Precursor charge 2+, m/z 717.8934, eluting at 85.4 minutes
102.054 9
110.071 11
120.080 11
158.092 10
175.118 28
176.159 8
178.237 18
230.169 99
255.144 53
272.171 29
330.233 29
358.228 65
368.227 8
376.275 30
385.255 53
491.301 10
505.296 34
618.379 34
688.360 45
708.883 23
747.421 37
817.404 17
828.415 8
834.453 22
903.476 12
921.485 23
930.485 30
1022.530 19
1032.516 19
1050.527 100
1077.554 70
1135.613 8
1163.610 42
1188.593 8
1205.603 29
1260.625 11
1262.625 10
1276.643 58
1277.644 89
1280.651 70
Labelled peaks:
mz,ion
175.118,y1 +R
272.171,y2 +P
385.255,y3 +L
688.360,y6 +SSE
817.404,y7 +E
930.485,y8 +L
1077.554,y9 +F
358.228,b1 +[TMT6plex]-Q
505.296,b2 +F
618.379,b3 +L
747.421,b4 +E
834.453,b5 +S
921.485,b6 +S
1050.527,b7 +E
1163.610,b8 +L
158.092,y1-NH3
255.144,y2-NH3
368.227,y3-NH3
903.476,b6-H2O
1032.516,b7-H2O
330.233,a1
1022.530,a7
1135.613,a8
708.883,p-H2O^2
102.054,imm(E)
120.080,imm(F)
230.169,whole tag
Shortlist:
1. [TMT6plex]-QFLESSELPR (secure)
PTMs: a TMT 6/10/11-plex tag on the N-terminus; Chemical formula: C61[13C]4H104N15[15N]O20; Theoretical neutral mass: 1433.7717 Da; Precursor mass error: +0.4 ppm; Share of listed intensity explained: 72%; Bond coverage: 9 of 9; Species: Felis catus; Precursor neutral mass: 1433.772 Da; Residues the ladder does not order: none

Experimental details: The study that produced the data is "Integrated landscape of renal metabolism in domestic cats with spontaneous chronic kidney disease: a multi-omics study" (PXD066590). Species sampled: Felis catus. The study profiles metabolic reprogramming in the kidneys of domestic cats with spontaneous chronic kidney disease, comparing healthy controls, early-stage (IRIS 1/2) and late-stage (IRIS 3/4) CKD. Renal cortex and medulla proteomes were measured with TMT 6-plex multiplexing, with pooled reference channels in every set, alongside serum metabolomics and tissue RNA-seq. The sample: material: kidney cortex. The digest was prepared with trypsin. The spectra were recorded on Orbitrap Fusion Lumos.